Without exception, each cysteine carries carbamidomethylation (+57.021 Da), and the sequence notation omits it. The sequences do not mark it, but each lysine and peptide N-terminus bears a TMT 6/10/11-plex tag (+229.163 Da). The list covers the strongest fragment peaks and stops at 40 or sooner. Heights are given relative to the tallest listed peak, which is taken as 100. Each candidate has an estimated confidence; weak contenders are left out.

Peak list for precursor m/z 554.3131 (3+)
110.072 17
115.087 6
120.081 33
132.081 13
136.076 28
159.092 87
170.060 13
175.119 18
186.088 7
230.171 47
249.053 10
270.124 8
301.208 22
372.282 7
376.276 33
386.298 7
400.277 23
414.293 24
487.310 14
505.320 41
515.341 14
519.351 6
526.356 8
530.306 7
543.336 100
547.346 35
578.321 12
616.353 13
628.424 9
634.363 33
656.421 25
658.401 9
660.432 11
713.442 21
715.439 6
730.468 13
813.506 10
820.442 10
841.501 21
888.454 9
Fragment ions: imm W = 159.092, int(GQ) = 186.088, intact tag = 230.171, b1 = 301.208, y1 = 376.276, a2 = 386.298, b2 = 414.293, y2-H2O = 487.310, y2 = 505.320, a3 = 515.341, b3 = 543.336, y3-H2O = 616.353, a4 = 628.424, y3 = 634.363, b4 = 656.421, b5 = 713.442, a6 = 813.506, y4 = 820.442, b6 = 841.501
ID: ALEIGQWEEK
Probability: 0.99
Lower-ranked matches: none found
PTMs: only the fixed ones
Molecular formula: C70[13C]8H123N15[15N]2O22
Calculated monoisotopic mass: 1659.9238 Da
Mass error: -3.8 ppm
Bond coverage: 9 of 9
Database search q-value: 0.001
Measured neutral mass: 1659.917 Da

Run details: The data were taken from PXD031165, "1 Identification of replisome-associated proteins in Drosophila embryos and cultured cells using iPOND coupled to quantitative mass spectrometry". Species: Drosophila melanogaster. iPOND (isolation of proteins on nascent DNA) coupled to TMT quantitative proteomics was used to identify replication fork-associated proteins in post-MZT Drosophila embryos and cultured S2 cells. EdU pulse-labelled samples were compared with thymidine chase controls across biological replicates multiplexed in one TMT experiment per system. Sample details: extract: iPOND streptavidin pull-down of EdU-labelled nascent chromatin; multiplexed conditions: EdU pulse and thymidine chase replicates. Proteins were proteolysed with trypsin. The fragmentation method was HCD.